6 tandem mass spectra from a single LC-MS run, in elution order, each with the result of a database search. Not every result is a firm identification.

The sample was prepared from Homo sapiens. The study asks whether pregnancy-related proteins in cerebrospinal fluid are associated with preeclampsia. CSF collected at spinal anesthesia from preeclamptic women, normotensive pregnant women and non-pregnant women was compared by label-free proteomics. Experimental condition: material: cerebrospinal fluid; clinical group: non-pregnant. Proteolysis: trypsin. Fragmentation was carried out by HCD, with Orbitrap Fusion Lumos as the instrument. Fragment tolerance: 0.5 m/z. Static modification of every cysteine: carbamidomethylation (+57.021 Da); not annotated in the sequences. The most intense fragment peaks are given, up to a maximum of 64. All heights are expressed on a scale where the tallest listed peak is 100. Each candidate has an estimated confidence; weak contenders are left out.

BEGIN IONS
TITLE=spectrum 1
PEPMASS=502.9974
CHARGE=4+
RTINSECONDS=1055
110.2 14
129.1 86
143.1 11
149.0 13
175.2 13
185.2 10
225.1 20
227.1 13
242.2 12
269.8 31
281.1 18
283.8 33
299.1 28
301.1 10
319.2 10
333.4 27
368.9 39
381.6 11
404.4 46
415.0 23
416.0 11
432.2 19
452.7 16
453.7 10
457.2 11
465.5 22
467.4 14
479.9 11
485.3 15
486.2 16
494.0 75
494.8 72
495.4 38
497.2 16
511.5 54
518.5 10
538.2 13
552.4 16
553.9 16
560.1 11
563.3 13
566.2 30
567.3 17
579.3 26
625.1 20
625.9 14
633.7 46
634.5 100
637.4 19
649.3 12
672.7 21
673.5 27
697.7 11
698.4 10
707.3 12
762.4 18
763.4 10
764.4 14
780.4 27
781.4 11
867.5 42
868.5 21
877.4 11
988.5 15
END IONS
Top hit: HYQHVAAVDPEKAQ[Deamidated]QMR (confidence 0.70); or HYQHVAAVDPEKAQQ[Deamidated]MR (confidence 0.25)
Fragment assignments (top candidate):
175.2: y1
563.3: y4
634.5: y5
762.4: y6
988.5: y8
552.4: y9++
672.7: y12++
301.1: b2
566.2: b4
283.8: b4++
333.4: b5++
404.4: b7++
511.5: b9++
560.1: b10++
368.9: b6++ or y9+++
637.4: y11++ or a5
763.4: y6 isotope

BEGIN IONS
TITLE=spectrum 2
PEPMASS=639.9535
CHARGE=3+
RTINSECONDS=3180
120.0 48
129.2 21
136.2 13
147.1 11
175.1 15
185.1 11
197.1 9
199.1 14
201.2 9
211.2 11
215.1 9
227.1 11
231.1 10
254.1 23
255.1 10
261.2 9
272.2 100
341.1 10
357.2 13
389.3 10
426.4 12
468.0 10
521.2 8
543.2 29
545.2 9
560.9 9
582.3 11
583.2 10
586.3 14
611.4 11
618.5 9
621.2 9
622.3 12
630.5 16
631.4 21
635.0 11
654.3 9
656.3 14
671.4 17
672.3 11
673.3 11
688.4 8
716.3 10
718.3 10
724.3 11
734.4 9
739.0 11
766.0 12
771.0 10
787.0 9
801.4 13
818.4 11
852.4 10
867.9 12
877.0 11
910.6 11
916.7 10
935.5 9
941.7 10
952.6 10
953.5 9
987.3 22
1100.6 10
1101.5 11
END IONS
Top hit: N[Deamidated]SEPQDEGELFQGVDPR (confidence 0.75); or NSEPQ[Deamidated]DEGELFQGVDPR (confidence 0.20)
Fragment assignments (top candidate):
175.1: y1
272.2: y2
543.2: y5
671.4: y6
818.4: y7
987.3: b9
688.4: b12++
254.1: y2-H2O
185.1: b2-H2O
654.3: b6-H2O or y6-NH3
801.4: b7 or y7-NH3
1100.6: y10-NH3 or b10
120.0: imm(F)

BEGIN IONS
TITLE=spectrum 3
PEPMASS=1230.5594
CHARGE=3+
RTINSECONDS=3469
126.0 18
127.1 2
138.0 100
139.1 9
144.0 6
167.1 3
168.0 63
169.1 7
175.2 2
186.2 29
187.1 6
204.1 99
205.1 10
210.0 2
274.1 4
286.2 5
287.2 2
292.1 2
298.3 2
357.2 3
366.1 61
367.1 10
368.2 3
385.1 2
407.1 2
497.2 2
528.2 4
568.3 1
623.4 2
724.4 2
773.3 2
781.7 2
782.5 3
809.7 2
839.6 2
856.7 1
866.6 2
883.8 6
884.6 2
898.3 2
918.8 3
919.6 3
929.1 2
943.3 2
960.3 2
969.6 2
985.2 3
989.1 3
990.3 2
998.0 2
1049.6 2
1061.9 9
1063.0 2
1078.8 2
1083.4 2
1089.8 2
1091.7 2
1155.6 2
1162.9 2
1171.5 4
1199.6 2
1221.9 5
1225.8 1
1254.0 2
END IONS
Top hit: no confident match

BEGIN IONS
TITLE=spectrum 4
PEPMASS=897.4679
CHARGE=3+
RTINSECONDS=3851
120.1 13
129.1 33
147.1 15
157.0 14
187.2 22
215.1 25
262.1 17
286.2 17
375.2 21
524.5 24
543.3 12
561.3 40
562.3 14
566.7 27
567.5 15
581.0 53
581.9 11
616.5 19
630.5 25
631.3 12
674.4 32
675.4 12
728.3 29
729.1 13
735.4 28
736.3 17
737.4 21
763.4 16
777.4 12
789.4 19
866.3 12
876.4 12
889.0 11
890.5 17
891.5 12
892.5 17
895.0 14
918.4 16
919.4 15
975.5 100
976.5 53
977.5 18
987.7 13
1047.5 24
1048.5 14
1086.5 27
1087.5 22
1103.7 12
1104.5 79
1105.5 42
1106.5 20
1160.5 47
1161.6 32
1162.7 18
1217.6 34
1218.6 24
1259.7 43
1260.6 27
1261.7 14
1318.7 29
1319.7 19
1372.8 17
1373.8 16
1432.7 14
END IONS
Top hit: GVQ[Deamidated]IQAHPSQLVLTLEGEDLGELDK (confidence 0.95)
Modified residues: deamidation on Q3
Elemental formula: C117H192N30O42
Error: +0.3 ppm
Intensity explained: 70%
Stretches of unproven order: G1-V2, I4-H7, P8-Q10, G21-E22
Fragment assignments:
147.1: y1
262.1: y2
375.2: y3
561.3: y5
674.4: y6
789.4: y7
918.4: y8
975.5: y9
1104.5: y10
1217.6: y11
1318.7: y12
157.0: b2
286.2: b3
735.4: b7
1047.5: b10
524.5: b10++
1160.5: b11
581.0: b11++
1259.7: b12
630.5: b12++
1372.8: b13
737.4: b14++
543.3: y5-H2O
1086.5: y10-H2O
129.1: a2 or y1-H2O
562.3: y5 isotope
675.4: y6 isotope
736.3: b7 isotope
976.5: y9 isotope
1048.5: b10 isotope
1105.5: y10 isotope
1161.6: b11 isotope
1218.6: y11 isotope
1260.6: b12 isotope
1319.7: y12 isotope
1373.8: b13 isotope

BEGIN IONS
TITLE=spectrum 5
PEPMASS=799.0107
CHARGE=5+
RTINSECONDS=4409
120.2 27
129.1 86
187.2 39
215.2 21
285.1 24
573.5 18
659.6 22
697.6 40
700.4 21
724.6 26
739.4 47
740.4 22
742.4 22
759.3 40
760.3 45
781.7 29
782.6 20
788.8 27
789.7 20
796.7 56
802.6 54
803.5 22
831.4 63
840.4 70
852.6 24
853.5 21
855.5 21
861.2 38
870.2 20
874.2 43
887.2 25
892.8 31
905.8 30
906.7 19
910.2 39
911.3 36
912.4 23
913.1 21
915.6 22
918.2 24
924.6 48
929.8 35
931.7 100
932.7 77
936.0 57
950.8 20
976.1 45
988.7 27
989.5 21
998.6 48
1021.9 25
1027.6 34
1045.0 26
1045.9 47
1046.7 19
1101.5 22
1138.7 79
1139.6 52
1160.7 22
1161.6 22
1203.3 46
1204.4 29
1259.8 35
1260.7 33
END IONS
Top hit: GVQIQAHPSQLVLTLEGEDLGELDKAMQ[Deamidated]HISYLNSR (confidence 0.45); or GVQIQAHPSQ[Deamidated]LVLTLEGEDLGELDKAMQHISYLNSR (confidence 0.20); or GVQIQ[Deamidated]AHPSQLVLTLEGEDLGELDKAMQHISYLNSR (confidence 0.15); or none of these (confidence 0.20)
Fragment assignments (top candidate):
739.4: y6
852.6: y7
988.7: y17++
1045.9: y18++
874.2: y23+++
285.1: b3
831.4: b8
950.8: b18++
129.1: a2
1101.5: y9-NH3 or y19-H2O++
740.4: y6 isotope

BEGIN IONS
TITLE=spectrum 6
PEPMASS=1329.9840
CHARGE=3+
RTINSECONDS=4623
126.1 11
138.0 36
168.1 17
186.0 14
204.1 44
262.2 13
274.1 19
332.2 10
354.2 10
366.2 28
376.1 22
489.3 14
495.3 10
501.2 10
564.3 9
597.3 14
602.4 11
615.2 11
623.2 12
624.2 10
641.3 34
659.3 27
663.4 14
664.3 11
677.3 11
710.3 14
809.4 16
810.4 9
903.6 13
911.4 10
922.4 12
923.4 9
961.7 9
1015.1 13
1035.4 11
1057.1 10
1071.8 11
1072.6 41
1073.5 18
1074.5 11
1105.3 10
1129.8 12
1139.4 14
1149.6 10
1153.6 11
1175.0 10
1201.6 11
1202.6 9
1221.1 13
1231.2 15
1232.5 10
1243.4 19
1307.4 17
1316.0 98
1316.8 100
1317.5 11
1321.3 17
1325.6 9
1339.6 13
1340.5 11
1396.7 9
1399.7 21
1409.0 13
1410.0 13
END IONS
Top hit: SSGTGQ[Deamidated]GTPFSYSVPGQAN[Deamidated]EIVLLEAGHEPMELLINDK (confidence 0.50); or SSGTGQ[Deamidated]GTPFSYSVPGQ[Deamidated]ANEIVLLEAGHEPMELLINDK (confidence 0.25); or SSGTGQGTPFSYSVPGQ[Deamidated]ANEIVLLEAGHEPMELLINDK picked at isotope +1 (confidence 0.15)
Fragment assignments (top candidate):
262.2: y2
376.1: y3
489.3: y4
602.4: y5
1072.6: y9
1201.6: y10
1175.0: y21++
1316.0: y24++
677.3: b8
1325.6: b27++
501.2: b6-H2O
659.3: b8-H2O
1339.6: b14-H2O
204.1: a3
1073.5: y9 isotope
1202.6: y10 isotope
1340.5: b14-H2O isotope